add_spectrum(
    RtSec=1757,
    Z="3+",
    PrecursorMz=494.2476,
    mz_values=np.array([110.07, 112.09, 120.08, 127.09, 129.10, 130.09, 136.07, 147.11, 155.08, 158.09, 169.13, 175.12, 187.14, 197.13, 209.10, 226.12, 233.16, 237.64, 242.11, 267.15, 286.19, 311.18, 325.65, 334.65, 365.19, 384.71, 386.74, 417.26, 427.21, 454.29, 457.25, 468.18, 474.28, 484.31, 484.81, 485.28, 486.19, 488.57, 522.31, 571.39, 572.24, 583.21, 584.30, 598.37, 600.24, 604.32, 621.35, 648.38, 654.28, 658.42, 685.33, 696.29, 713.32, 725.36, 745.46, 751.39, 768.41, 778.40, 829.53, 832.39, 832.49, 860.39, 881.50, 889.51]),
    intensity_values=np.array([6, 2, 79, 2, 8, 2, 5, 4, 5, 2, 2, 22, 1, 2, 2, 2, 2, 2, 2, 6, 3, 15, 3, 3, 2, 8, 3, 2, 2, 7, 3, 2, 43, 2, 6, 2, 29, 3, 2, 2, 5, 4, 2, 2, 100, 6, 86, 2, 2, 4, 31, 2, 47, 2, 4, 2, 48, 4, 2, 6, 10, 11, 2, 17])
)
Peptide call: [Acetyl]-RDGDNIFFGNKR, 0.85; none of these, 0.15
Calculated monoisotopic mass: 1479.7219 Da; Share of listed intensity explained: 81%; Bond coverage: 8 of 11; From protein: Uncharacterized protein (CTI18_03575, A0A2G8IAC2); Position in protein: 432-443; Protein's organism: Prevotella intermedia
Annotation: 175.12 y1; 417.26 y3; 474.28 y4; 237.64 y4 2+; 621.35 y5; 311.18 y5 2+; 768.41 y6; 384.71 y6 2+; 881.50 y7; 584.30 y10 2+; 486.19 b4; 600.24 b5; 713.32 b6; 860.39 b7; 158.09 y1-NH3; 286.19 y2-NH3; 457.25 y4-NH3; 604.32 y5-NH3; 751.39 y6-NH3; 468.18 b4-H2O; 583.21 b5-NH3; 696.29 b6-NH3; 572.24 a5; 685.33 a6; 832.39 a7; 488.57 prec-NH3 3+; 112.09 imm. R-NH3; 120.08 imm. F

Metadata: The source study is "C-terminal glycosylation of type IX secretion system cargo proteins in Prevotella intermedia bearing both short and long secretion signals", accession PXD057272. The specimen is from Prevotella intermedia ATCC 25611 = DSM 20706. Conditions of this sample: strain: ATCC 25611; medium: brain-heart infusion and tryptic soy broth with hemin, vitamin K and cysteine; time: 24 h growth. Digest: trypsin. Recorded on Orbitrap Fusion Lumos.